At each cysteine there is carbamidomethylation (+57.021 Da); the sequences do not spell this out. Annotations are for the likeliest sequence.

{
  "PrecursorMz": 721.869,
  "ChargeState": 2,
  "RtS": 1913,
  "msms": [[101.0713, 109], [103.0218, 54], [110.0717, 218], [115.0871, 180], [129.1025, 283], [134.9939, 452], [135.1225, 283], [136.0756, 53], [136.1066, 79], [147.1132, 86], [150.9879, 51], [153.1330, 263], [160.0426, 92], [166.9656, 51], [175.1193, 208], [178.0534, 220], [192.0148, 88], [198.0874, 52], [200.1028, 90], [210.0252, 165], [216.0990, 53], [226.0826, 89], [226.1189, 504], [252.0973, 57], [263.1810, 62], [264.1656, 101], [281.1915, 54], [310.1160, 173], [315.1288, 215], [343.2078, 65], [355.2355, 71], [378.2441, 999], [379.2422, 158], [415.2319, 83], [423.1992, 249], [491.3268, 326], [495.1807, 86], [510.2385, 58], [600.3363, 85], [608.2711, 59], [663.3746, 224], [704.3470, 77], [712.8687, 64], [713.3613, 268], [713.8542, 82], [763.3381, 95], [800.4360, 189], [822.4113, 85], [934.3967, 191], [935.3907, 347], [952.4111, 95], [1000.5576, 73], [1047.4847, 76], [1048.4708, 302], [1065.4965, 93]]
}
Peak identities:
m/z 153.1330: y1
m/z 281.1915: y2
m/z 378.2441: y3
m/z 491.3268: y4
m/z 663.3746: y6
m/z 800.4360: y7
m/z 1000.5576: y9
m/z 315.1288: b3
m/z 952.4111: b9
m/z 1065.4965: b10
m/z 135.1225: y1-H2O
m/z 136.1066: y1-NH3
m/z 263.1810: y2-H2O
m/z 264.1656: y2-NH3
m/z 226.0826: b2-H2O
m/z 763.3381: b7-NH3
m/z 934.3967: b9-H2O
m/z 935.3907: b9-NH3
m/z 1047.4847: b10-H2O
m/z 1048.4708: b10-NH3
m/z 101.0713: a1
m/z 216.0990: a2
m/z 712.8687: prec-H2O++
m/z 713.3613: prec-NH3++
m/z 200.1028: int. AQ
m/z 226.1189: int. PQ
m/z 310.1160: int. HGD
m/z 423.1992: int. LHGD
m/z 110.0717: immonium H
Putative peptide: QDAQSLHGDIPQK(+6) - confident
Modifications: a heavy SILAC label on K13
Formula: C54[13C]6H97N19O22
Calculated monoisotopic mass: 1441.7257 Da
Matched intensity: 66%
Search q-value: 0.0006
Source protein: Nucleolar RNA helicase 2 (Ddx21, Q9JIK5)
Position in protein: 534-546
Species: Mus musculus
Order not fixed by the main ion series: Q1-A3, S5-L6, G8-D9

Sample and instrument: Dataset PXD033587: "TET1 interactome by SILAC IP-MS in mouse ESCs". Species of origin: Mus musculus. The study asks whether TET1 has catalytic activity-independent functions at bivalent genes in mouse embryonic stem cells by mapping its protein interactome. FLAG-tagged TET1 immunoprecipitates were compared with empty-vector immunoprecipitates by SILAC, in two label-swapped biological replicates. Digestion of the proteins employed trypsin. MS/MS on LTQ Orbitrap Velos, fragmentation by HCD.